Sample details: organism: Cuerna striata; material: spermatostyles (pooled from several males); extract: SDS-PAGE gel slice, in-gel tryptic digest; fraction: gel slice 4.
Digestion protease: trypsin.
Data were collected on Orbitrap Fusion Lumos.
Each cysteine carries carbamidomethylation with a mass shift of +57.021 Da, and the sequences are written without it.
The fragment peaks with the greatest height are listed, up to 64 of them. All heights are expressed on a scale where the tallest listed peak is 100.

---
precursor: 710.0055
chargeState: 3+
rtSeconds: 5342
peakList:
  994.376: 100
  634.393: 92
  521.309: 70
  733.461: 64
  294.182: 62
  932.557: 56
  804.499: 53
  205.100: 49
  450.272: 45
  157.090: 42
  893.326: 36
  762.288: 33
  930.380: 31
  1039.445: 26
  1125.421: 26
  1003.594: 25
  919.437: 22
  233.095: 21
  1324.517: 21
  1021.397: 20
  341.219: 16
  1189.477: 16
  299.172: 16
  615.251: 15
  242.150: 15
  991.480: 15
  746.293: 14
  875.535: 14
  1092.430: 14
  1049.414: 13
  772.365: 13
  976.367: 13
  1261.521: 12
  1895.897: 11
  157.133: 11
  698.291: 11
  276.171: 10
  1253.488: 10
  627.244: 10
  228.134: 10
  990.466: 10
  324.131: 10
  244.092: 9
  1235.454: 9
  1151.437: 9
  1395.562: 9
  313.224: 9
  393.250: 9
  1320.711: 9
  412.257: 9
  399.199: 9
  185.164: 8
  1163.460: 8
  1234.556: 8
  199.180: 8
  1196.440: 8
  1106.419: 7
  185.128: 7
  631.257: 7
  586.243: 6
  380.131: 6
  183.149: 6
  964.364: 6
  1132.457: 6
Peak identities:
IA-CO internal	157.133
IA internal	185.128
a2	205.100
AGV internal	228.134
b2	233.095
AAV internal	242.150
y2-H2O	276.171
y2	294.182
GAAV internal	299.172
HAD internal	324.131
VIAG internal	341.219
b3	380.131
y3	393.250
y4	450.272
y5	521.309
b11^2	627.244
y6	634.393
y7	733.461
y8	804.499
y9	875.535
b8-CH4SO	930.380
y10	932.557
b8-H2O	976.367
b8	994.376
y11	1003.594
b9	1125.421
b10-CH4SO	1132.457
b11-CH4SO	1189.477
b11-H2O	1235.454
y14	1320.711
b12	1324.517
b13	1395.562
Shortlist:
1. TMM[Oxidation]YQHADMAGAAVIAGVFK	98%
Precursor mass error: -0.2 ppm
Backbone bonds with an ion: 14 of 19
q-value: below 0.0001